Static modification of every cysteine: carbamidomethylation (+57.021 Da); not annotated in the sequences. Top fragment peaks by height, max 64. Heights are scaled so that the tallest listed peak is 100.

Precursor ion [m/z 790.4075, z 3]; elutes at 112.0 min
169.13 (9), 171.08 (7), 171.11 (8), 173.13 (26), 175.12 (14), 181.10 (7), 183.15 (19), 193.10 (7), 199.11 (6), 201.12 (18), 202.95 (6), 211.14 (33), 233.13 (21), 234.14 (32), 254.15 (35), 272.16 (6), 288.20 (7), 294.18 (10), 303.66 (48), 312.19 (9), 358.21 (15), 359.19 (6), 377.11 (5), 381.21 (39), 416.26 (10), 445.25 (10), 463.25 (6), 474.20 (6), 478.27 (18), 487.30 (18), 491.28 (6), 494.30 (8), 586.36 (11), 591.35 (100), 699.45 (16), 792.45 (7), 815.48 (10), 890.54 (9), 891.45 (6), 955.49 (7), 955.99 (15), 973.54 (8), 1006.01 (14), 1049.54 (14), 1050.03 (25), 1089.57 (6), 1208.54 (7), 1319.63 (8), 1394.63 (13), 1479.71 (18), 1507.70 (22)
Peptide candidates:
1) ASISTENFRPNFDVSIPLFSK | 0.90
Elemental formula: C108H165N27O33
Precursor mass error: -2.4 ppm
Intensity explained: 42%
Bond coverage: 8 of 20
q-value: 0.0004
Organism: Homo sapiens
Precursor neutral mass: 2368.201 Da
Marked peaks:
- y2, 234.14
- y3, 381.21
- y4, 494.30
- y5, 591.35
- y8, 890.54
- y16^2, 955.49
- y17^2, 1006.01
- y18^2, 1049.54
- b3, 272.16
- b4, 359.19
- b13, 1479.71
- b3-H2O, 254.15
- internal-PLF, 358.21
- internal-PLFS, 445.25
- internal-PNFD, 474.20
- y16^2 iso1, 955.99

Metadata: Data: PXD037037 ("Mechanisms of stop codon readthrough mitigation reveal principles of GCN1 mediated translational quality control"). Species in the dataset: Caenorhabditis elegans and Homo sapiens. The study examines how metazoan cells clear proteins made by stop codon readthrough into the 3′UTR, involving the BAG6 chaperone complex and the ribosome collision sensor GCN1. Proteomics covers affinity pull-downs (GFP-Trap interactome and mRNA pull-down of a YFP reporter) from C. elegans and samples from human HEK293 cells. Proteolytic enzyme: trypsin. Instrument used: Q Exactive HF. Fragmentation used: HCD.